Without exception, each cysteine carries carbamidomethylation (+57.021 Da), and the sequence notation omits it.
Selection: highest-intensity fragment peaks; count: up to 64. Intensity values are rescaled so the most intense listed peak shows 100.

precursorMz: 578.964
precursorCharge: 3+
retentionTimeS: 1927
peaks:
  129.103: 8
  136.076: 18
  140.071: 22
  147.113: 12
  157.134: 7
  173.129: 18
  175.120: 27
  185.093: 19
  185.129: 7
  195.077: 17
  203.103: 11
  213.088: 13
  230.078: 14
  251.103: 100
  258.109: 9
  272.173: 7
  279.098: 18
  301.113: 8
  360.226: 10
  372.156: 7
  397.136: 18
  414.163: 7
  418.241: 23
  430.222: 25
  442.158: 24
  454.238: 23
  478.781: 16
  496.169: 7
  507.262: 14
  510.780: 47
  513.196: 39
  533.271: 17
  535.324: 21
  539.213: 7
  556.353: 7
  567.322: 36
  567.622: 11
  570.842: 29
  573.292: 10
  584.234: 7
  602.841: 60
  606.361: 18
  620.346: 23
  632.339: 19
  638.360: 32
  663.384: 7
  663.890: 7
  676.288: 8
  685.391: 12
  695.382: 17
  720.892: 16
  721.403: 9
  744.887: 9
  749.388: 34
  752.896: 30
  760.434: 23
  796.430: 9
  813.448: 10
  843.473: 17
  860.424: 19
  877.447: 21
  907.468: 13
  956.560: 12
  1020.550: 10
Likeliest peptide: ETDNAAIIM[Oxidation]KVDKDR, probability 99%
Theoretical neutral mass: 1733.8618 Da | Intensity explained: 57% | Bond coverage: 12 of 14 | Species: Homo sapiens | Precursor neutral mass: 1733.870 Da
Fragment ions:
- 602.841: y10++
- 510.780: y8++
- 513.196: b5-H2O
- 567.322: y9++
- 638.360: y11++
- 752.896: y13++
- 570.842: y10-CH4SO++
- 175.120: y1
- 442.158: b4-H2O
- 454.238: y7++
- 418.241: y3
- 760.434: y6
- 535.324: y9-CH4SO++
- 632.339: y5
- 606.361: y11-CH4SO++
- 843.473: y7-CH4SO
- 695.382: y12++
- 533.271: y4
- 478.781: y8-CH4SO++
- 720.892: y13-CH4SO++
- 230.078: internal DN
- 907.468: y7
- 213.088: b2-H2O
- 956.560: y8-CH4SO
- 203.103: a2
- 1020.550: y8
- 573.292: parent-NH3+++
- 301.113: internal DNA
- 157.134: internal AI-CO
- 663.890: y12-CH4SO++ M+1
- 584.234: b6-H2O
- 372.156: internal DNAA
- 663.384: y12-CH4SO++
- 185.129: internal AI

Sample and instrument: The sample comes from Homo sapiens. Proteolysis was carried out with trypsin. MS2 fragmentation method: HCD.